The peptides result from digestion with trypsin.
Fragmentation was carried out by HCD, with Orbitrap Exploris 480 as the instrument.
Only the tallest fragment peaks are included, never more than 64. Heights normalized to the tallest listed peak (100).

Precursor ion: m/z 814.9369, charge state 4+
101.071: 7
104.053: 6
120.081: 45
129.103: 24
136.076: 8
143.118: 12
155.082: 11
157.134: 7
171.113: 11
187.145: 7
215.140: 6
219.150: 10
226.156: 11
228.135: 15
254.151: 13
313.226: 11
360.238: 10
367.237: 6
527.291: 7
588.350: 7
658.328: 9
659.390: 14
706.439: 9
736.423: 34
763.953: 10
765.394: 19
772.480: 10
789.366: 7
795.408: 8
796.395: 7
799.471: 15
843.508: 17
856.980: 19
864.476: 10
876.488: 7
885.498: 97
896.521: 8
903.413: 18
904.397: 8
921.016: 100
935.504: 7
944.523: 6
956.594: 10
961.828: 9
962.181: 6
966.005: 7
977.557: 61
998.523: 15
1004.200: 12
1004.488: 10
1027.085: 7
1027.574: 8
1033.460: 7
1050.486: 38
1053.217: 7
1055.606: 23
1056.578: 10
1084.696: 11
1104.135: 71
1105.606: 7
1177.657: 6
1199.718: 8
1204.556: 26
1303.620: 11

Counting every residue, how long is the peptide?
The peptide is 32 residues long.

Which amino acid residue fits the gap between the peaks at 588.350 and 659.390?
Delta = 71.040; match: alanine (A) (residue mass 71.037).

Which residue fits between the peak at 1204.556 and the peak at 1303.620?
The distance between the peaks is 99.064, which fits the residue mass of valine (V), 99.068.

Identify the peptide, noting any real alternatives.
1. VAGLGEMMNFPGVLAGDADVLDKIALALDRGK, 99%

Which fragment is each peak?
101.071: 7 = unassigned
104.053: 6 = immonium M
120.081: 45 = immonium F
129.103: 24 = y1-H2O
136.076: 8 = unassigned
143.118: 12 = a2
155.082: 11 = int(PG)
157.134: 7 = unassigned
171.113: 11 = b2
187.145: 7 = unassigned
215.140: 6 = unassigned
219.150: 10 = unassigned
226.156: 11 = unassigned
228.135: 15 = b3
254.151: 13 = int(PGV)
313.226: 11 = int(KIA)
360.238: 10 = y3
367.237: 6 = int(PGVL)
527.291: 7 = b6
588.350: 7 = y5
658.328: 9 = b7
659.390: 14 = y6
706.439: 9 = y13 2+
736.423: 34 = y22 3+
763.953: 10 = y14 2+
765.394: 19 = unassigned
772.480: 10 = y7
789.366: 7 = b8
795.408: 8 = unassigned
796.395: 7 = unassigned
799.471: 15 = y15 2+
843.508: 17 = y8
856.980: 19 = y16 2+
864.476: 10 = unassigned
876.488: 7 = y17-H2O 2+
885.498: 97 = y17 2+
896.521: 8 = unassigned
903.413: 18 = b9
904.397: 8 = unassigned
921.016: 100 = y18 2+
935.504: 7 = unassigned
944.523: 6 = unassigned
956.594: 10 = y9
961.828: 9 = unassigned
962.181: 6 = unassigned
966.005: 7 = unassigned
977.557: 61 = y19 2+
998.523: 15 = unassigned
1004.200: 12 = unassigned
1004.488: 10 = unassigned
1027.085: 7 = y20 2+
1027.574: 8 = unassigned
1033.460: 7 = b10-NH3
1050.486: 38 = b10
1053.217: 7 = y31 3+
1055.606: 23 = y21 2+
1056.578: 10 = unassigned
1084.696: 11 = y10
1104.135: 71 = y22 2+
1105.606: 7 = unassigned
1177.657: 6 = y23 2+
1199.718: 8 = y11
1204.556: 26 = b12
1303.620: 11 = b13

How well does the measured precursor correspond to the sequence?
Against the calculated m/z of 814.9322, the error is +5.8 ppm.

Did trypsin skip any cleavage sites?
Missed cleavages: 2; C-terminal to K23 and R30.

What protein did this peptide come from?
Adenine deaminase (ade, Q72EX7, Nitratidesulfovibrio vulgaris), residues 165 to 196.

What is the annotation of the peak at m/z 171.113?
The peak at m/z 171.113 is assigned to b2, which represents the first 2 residues (VA), charge 1+.